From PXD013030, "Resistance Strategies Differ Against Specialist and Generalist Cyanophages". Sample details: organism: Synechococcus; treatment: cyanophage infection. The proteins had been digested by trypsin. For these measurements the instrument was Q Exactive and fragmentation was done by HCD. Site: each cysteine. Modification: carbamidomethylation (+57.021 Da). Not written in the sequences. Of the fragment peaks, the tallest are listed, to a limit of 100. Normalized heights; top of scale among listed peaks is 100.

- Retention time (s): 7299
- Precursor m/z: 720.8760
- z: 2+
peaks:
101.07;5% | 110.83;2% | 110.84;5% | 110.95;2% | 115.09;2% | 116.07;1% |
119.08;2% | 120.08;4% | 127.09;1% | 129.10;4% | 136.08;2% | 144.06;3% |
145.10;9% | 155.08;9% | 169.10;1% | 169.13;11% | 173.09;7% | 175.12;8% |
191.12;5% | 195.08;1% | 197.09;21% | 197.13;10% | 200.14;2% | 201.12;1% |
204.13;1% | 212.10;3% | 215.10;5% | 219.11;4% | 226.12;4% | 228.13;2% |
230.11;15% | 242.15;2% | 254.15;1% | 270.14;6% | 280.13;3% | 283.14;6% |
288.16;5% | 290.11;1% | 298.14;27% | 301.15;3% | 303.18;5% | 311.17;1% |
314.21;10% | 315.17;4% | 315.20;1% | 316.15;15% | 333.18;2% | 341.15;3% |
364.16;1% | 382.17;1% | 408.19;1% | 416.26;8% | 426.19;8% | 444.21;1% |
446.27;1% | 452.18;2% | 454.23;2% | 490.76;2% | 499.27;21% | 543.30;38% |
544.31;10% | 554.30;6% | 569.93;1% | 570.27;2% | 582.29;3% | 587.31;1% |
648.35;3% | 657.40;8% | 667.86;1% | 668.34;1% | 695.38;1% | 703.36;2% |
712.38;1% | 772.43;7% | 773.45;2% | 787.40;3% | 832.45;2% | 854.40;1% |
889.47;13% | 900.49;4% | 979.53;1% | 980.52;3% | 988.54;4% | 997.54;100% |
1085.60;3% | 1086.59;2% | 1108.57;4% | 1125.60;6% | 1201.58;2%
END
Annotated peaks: y1 +R at 175.12; y2 +Q at 303.18; y3 +L at 416.26; y4 +Q at 544.31; y5 +L at 657.40; y6 +D at 772.43; y7 +Q at 900.49; y8 +P at 997.54; y8 2+ at 499.27; y9 +Q at 1125.60; b1 +[+42.0106]-T at 144.06; b2 +A at 215.10; b3 +T at 316.15; b4 +Q at 444.21; y8-H2O at 979.53; y8-NH3 at 980.52; y8-NH3 2+ at 490.76; y9-NH3 at 1108.57; y9-H2O 2+ at 554.30; b2-H2O at 197.09; b3-H2O at 298.14; b4-H2O at 426.19; a1 at 116.07; a3 at 288.16; int AT-CO at 145.10; int AT-H2O at 155.08; int AT at 173.09; int TQ-H2O at 212.10; int QP at 226.12; int TQ at 230.11; int LQ at 242.15; int ATQ-H2O at 283.14; int ATQ at 301.15; int PQD at 341.15; int PQDL at 454.23; int PQDLQ at 582.29; Imm-Q at 101.07
Candidates, best first:
  [+42.0106]-TATQPQDLQLQR, almost certain
Mods: acetylation on the N-terminus | Elemental formula: C60H101N19O22 | Backbone bonds with an ion: 11 of 11 | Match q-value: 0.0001 | Order taken from the database: none